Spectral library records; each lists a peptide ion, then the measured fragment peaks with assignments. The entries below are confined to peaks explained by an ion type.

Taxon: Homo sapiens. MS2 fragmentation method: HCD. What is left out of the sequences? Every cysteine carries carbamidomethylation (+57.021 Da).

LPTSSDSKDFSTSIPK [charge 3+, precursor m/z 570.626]
[
120.081|146 (F immonium)
129.103|496 (y1-H2O)
130.087|96 (y1-NH3)
147.113|170 (y1)
183.150|161 (a2)
211.145|149 (b2)
226.155|294 (y2-H2O)
244.166|999 (y2)
357.254|36 (y3)
444.287|42 (y4)
488.202|139 (PTSSD internal)
545.331|60 (y5)
555.304|46 (y10^2+)
632.364|119 (y6)
699.844|60 (y13^2+)
750.370|69 (y14^2+)
779.434|103 (y7)
894.460|193 (y8)
1109.595|32 (y10)
]
ID confidence: 0.99

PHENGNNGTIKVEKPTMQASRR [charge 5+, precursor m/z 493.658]
[
110.073|62 (H immonium)
175.121|84 (y1)
235.122|477 (b2)
316.172|510 (y8^3+)
425.223|119 (y7^2+)
473.752|999 (y8^2+)
477.607|310 (y12^3+)
490.258|859 (precursor-NH3^5+)
490.460|556 (precursor-NH3^5+ M+1)
515.303|96 (y13^3+)
515.638|122 (y13^3+ M+1)
535.234|281 (b5)
567.991|289 (y15^3+)
568.326|438 (y15^3+ M+1)
600.335|312 (y5-NH3)
602.327|354 (y10^2+)
606.009|300 (y16^3+)
651.857|264 (y11^2+)
663.024|93 (y18^3+)
]
ID confidence: 0.99

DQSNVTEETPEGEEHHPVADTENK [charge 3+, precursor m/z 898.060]
[
110.072|63 (H immonium)
129.103|69 (y1-H2O)
202.082|212 (SN internal)
216.098|66 (a2)
226.082|64 (b2-H2O)
227.066|147 (b2-NH3)
231.098|50 (TE internal)
244.093|697 (b2)
261.156|254 (y2)
301.151|72 (SNV internal)
313.114|117 (b3-H2O)
331.125|70 (b3)
360.140|136 (TEE internal)
402.198|53 (SNVT internal)
427.157|310 (b4-H2O)
428.142|71 (b4-NH3)
445.168|76 (b4)
491.246|328 (y4)
516.240|107 (a5)
527.210|110 (b5-NH3)
544.236|479 (b5)
606.273|60 (y5)
677.310|211 (y6)
679.267|66 (PEGEEH internal)
756.314|44 (b7-H2O)
835.871|57 (y15-H2O^2+)
836.372|71 (y15-NH3^2+)
844.879|869 (y15^2+)
873.431|934 (y8)
886.398|47 (y16-H2O^2+)
895.403|502 (y16^2+)
950.919|260 (y17-H2O^2+)
959.925|206 (y17^2+)
1004.420|42 (b9)
1010.491|211 (y9)
1015.443|65 (y18-H2O^2+)
1024.447|294 (y18^2+)
1065.961|224 (y19-H2O^2+)
1074.970|999 (y19^2+)
1115.496|52 (y20-H2O^2+)
1124.503|148 (y20^2+)
1147.548|58 (y10)
1181.524|72 (y21^2+)
1216.534|63 (y22-NH3^2+)
1217.031|135 (y22-NH3^2+ M+1)
1225.040|257 (y22^2+)
1276.587|50 (y11)
1462.653|44 (y13)
1688.752|170 (y15)
]
ID confidence: 0.99

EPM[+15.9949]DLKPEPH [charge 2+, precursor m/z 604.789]
[
110.072|103 (H immonium)
156.078|349 (y1)
235.121|355 (y2-H2O)
253.132|999 (y2)
263.072|51 (M[+15.9949]D internal)
356.127|55 (b3-H2O)
471.158|639 (b4-H2O)
479.226|350 (y4)
540.271|87 (y9^2+)
584.245|164 (b5-H2O)
595.786|621 (precursor-H2O^2+)
607.325|244 (y5)
720.409|103 (y6)
835.435|52 (y7)
938.434|230 (b8-H2O)
]
ID confidence: 0.99

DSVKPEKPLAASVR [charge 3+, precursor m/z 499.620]
[
115.087|66 (AA-CO internal)
143.082|56 (AA internal)
158.092|70 (y1-NH3)
159.113|79 (SV-CO internal)
169.098|65 (SV-H2O internal)
175.072|106 (a2)
175.120|266 (y1)
183.150|318 (PL-CO internal)
187.108|41 (SV internal)
199.108|120 (PE-CO internal)
203.067|82 (b2)
211.145|162 (PL internal)
226.155|67 (KP internal)
227.103|243 (PE internal)
228.171|70 (VK internal)
240.135|309 (EK-H2O internal)
258.145|60 (EK internal)
274.188|92 (y2)
282.182|85 (PLA internal)
284.125|142 (b3-H2O)
337.188|93 (KPE-H2O internal)
355.199|284 (KPE internal)
357.219|106 (y7^2+)
361.223|134 (y3)
432.258|372 (y4)
483.295|73 (KPEK internal)
503.295|999 (y5)
534.318|78 (y10^2+)
616.380|419 (y6)
713.432|769 (y7)
841.527|51 (y8)
]
ID confidence: 0.99